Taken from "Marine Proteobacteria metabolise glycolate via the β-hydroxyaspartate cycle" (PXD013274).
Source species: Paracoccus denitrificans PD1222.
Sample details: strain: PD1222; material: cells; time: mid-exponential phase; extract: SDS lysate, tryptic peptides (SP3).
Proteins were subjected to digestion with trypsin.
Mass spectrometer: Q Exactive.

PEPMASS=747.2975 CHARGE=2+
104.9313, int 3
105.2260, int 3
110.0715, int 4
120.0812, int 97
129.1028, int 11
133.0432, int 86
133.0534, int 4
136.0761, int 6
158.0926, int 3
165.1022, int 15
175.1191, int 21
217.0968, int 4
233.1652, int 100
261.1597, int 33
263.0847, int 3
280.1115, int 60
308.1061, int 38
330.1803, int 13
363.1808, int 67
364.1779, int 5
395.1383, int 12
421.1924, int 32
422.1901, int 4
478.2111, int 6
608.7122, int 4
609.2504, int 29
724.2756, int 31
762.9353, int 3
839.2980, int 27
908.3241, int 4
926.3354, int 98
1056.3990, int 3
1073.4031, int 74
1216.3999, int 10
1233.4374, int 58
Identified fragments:
y1+ +R 175.12
y3+ +GM 363.18
y4+ +D 478.21
y5+ +M 609.25
y6+ +D 724.28
y7+ +D 839.30
y8+ +S 926.34
y9+ +F 1073.40
y10+ +C(+57.02) 1233.44
b2+ +LF 261.16
b3+ +C(+57.02) 421.19
y1-NH3+ 158.09
y8-H2O+ 908.32
y10-NH3+ 1216.40
y10-NH3++ 608.71
a2+ 233.17
internal FC(+57.02)-CO 280.11
internal FC(+57.02) 308.11
internal C(+57.02)FS 395.14
imm(F) 120.08
imm(C(cam)) 133.04
Suggested sequence: LFC(+57.02)FSDDMDGMR (very strong, 99%)
Mods: carbamidomethylation on C3
Formula: C62H92N16O21S3
Calculated monoisotopic mass: 1492.5785 Da
Intensity explained: 92%
Bond coverage: 9 of 11
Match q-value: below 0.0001
Neutral mass: 1492.580 Da
Residues whose order the peaks leave open: L1-F2, G10-M11